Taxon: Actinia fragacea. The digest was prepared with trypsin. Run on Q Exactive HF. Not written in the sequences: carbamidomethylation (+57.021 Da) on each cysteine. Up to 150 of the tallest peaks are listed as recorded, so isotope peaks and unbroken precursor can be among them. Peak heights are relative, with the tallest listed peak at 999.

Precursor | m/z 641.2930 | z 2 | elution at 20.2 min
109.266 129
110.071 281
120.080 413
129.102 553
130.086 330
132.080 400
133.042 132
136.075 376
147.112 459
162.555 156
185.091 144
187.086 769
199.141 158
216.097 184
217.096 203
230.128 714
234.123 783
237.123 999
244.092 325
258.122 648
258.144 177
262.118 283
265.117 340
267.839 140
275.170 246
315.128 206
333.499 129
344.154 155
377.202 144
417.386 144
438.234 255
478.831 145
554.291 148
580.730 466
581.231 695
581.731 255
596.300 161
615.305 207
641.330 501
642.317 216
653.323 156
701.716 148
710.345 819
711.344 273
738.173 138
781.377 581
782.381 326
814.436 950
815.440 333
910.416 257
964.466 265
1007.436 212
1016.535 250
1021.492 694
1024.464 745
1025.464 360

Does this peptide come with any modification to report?
No modification to report.

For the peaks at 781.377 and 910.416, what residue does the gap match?
That is a gap of 129.039, so it matches glutamate (E) (residue mass 129.043).

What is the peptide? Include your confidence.
AWNEAGGSAYQK 0.90

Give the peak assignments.
y1 147.112, y2 275.170, y3 438.234, y5 596.300, y6 653.323, y7 710.345, y8 781.377, y9 910.416, y10 1024.464, b2 258.122, y1-H2O 129.102, y1-NH3 130.086, y2-NH3 258.144, a2 230.128, int. GSA 216.097, int. NEA 315.128, immonium Y 136.075, y7+i 711.344, y8+i 782.381, y10+i 1025.464
Apparently also in the isolation window: NFGSYVTHETK (2+, m/z 641.81): b2 262.118, y3 377.202, y5 615.305, y8 964.466, y9 1021.492